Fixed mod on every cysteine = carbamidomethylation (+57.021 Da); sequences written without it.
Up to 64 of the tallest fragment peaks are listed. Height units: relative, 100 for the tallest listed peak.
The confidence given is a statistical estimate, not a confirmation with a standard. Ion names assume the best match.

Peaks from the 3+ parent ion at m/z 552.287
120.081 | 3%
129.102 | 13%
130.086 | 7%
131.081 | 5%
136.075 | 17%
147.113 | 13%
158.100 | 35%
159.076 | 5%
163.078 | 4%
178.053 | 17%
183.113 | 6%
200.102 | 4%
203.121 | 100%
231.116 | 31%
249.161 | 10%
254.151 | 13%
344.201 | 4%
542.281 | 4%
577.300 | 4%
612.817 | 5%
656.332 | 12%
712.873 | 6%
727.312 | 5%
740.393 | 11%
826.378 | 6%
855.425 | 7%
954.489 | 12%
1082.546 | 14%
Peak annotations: [(147.11, "y1 +K"), (740.39, "y6"), (855.43, "y7 +D"), (954.49, "y8 +V"), (1082.55, "y10 +GA"), (577.30, "y11 2+ +A"), (612.82, "y12 2+ +A"), (656.33, "y13 2+ +S"), (712.87, "y14 2+ +L"), (231.12, "b2 +MV"), (344.20, "b3 +L"), (129.10, "y1-H2O"), (130.09, "y1-NH3"), (203.12, "a2"), (131.08, "SA-CO internal"), (159.08, "SA internal"), (200.10, "AAG internal")]
Top hit: MVLSAAGAVDHDELVK (prob. 0.99)
Modifications: none
Formula: C71H119N19O24S
Calculated monoisotopic mass: 1653.8396 Da
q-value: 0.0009

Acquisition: For digestion, trypsin was used. Note that the instrument was Q Exactive Plus.